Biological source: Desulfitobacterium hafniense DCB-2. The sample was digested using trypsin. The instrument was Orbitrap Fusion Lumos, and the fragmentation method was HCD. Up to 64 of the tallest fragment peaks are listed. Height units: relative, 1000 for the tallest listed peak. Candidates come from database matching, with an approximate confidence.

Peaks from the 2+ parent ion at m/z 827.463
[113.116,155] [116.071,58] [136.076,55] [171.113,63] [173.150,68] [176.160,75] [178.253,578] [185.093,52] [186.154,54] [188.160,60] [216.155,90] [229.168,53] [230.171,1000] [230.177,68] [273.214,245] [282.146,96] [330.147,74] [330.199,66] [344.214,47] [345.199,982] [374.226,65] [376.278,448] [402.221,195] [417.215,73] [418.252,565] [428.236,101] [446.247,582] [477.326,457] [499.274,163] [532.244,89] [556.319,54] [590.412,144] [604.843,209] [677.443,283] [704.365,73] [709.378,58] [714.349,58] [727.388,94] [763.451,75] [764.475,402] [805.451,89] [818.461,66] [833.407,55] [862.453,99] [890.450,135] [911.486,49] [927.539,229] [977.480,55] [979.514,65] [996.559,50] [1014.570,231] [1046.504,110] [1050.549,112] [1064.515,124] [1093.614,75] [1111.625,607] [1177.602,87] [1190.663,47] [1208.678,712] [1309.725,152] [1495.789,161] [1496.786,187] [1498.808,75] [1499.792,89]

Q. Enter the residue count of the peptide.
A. It has 11 residues.

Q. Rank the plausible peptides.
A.
1. [TMT6plex]-DTPPSYSSLTK[TMT6plex] (secure)

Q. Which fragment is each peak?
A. 230.171 tag ion | 345.199 b(1) | 1208.678 y(9) | 1111.625 y(8) | 446.247 b(2) | 418.252 a(2) | 477.326 y(2) | 376.278 y(1) | 764.475 y(5) | 677.443 y(4) | 1014.570 y(7) | 927.539 y(6) | 604.843 y(9)(2+) | 499.274 y(7)-17(2+) | 1309.725 y(10) | 590.412 y(3) | 890.450 b(6) | 1064.515 b(8) | 1046.504 b(8)-18 | 428.236 b(2)-18 | 862.453 a(6) | 282.146 PPS internal | 727.388 b(5) | 532.244 PPSYS internal | 1177.602 b(9) | 1093.614 y(8)-18 | 818.461 precursor-18(2+) | 374.226 y(5)-17(2+) | 709.378 b(5)-18 | 977.480 b(7) | 136.076 immonium Y | 556.319 y(8)(2+) | 185.093 PS internal | 996.559 y(7)-18 | 1190.663 y(9)-18

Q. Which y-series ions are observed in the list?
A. y1, y2, y3, y4, y5, y6, y7, y8, y9 and y10.

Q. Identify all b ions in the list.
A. b1, b2, b5, b6, b7, b8 and b9.